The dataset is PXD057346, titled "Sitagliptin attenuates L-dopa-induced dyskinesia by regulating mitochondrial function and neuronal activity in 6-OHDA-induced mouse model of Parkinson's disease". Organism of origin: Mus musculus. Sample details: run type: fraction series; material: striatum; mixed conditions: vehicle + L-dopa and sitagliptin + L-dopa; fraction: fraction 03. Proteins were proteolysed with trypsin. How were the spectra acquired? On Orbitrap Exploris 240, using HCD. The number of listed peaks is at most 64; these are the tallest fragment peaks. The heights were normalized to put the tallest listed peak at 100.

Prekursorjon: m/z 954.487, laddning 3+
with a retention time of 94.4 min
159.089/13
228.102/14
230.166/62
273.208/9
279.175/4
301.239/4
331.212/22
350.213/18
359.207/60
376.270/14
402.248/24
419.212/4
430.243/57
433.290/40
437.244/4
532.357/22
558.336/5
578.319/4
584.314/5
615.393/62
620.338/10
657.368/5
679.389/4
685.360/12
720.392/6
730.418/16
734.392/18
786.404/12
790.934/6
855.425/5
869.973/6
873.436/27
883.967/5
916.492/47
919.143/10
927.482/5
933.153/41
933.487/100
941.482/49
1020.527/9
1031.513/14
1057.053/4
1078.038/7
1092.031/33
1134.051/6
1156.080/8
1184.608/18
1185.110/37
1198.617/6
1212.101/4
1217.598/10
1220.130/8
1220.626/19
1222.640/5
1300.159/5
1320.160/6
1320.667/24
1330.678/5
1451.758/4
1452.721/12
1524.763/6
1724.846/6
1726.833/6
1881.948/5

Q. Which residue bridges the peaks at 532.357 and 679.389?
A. The two peaks differ by 147.032; this matches methionine (M) with oxidation, residue mass 147.035.

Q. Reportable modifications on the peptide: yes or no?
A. Yes. Reportable: a TMT 6/10/11-plex tag on the N-terminus, oxidation on M18 and a TMT 6/10/11-plex tag on K21.

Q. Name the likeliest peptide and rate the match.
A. [TMT6plex]-EAPGTTSPLRVELWDWDM[Oxidation]VGK[TMT6plex]
P(correct): 0.99

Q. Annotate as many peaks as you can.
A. precursor-CH4SO³⁺ 13C at 933.487, y_4-CH4SO at 615.393, tag ion at 230.166, b_1 at 359.207, b_2 at 430.243, b_15²⁺ at 941.482, y_6-CH4SO at 916.492, precursor-CH4SO³⁺ at 933.153, y_2 at 433.290, b_17²⁺ at 1092.031, b_7 at 873.436, a_2 at 402.248, a_1 at 331.212, y_3 at 532.357, b_12²⁺ at 734.392, y_5-CH4SO at 730.418, y_7-CH4SO at 1031.513, y_1 at 376.270, imm(W) at 159.089, b_6 at 786.404, b_5 at 685.360, y_8-CH4SO at 1217.598, b_10²⁺ at 620.338, b_13²⁺ at 790.934, b_10-NH3 at 1222.640, b_14²⁺ at 883.967, a_5 at 657.368, b_15 at 1881.948, y_9-CH4SO at 1330.678, b_7-H2O at 855.425, b_4 at 584.314, y_4 at 679.389

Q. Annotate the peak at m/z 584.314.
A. The peak at m/z 584.314 belongs to b_4, i.e. the first 4 residues (EAPG), charge 1+.